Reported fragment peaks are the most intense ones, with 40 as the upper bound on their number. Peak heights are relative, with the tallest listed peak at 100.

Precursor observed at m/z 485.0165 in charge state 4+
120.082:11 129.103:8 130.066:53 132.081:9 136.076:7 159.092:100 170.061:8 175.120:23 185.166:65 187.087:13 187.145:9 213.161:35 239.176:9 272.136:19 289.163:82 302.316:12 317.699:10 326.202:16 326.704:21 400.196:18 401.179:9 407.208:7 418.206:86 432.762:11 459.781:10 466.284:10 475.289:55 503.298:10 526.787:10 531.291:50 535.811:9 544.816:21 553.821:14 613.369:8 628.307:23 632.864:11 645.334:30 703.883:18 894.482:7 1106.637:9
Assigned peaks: y(1) +R at 175.120, y(2) +N at 289.163, y(3) +E at 418.206, y(4) +L at 531.291, y(5) +N at 645.334, b(2) +LV at 213.161, b(8)^2 at 459.781, b(9)^2 +S at 503.298, b(10) +T at 1106.637, b(10)^2 at 553.821, b(12)^2 +WN at 703.883, y(2)-17 at 272.136, y(3)-18 at 400.196, y(3)-17 at 401.179, y(5)-17 at 628.307, y(6)-18^2 at 407.208, b(10)-18^2 at 544.816, a(2) at 185.166, Imm-W at 159.092
Best match: LVLIRHGESTWNLENR
Confidence: firm, 99%
Mods: none
Molecular formula: C85H137N27O25
Error: +4.6 ppm
Bond coverage: 9 of 15
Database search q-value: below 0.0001
Observed mass: 1936.037 Da
Order not fixed by the main ion series: L1-V2, L3-E8

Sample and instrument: Taxon: Bos taurus. Recorded for this sample: material: in vitro matured oocytes (pool of 200). Digest: trypsin. Which instrument? Q Exactive.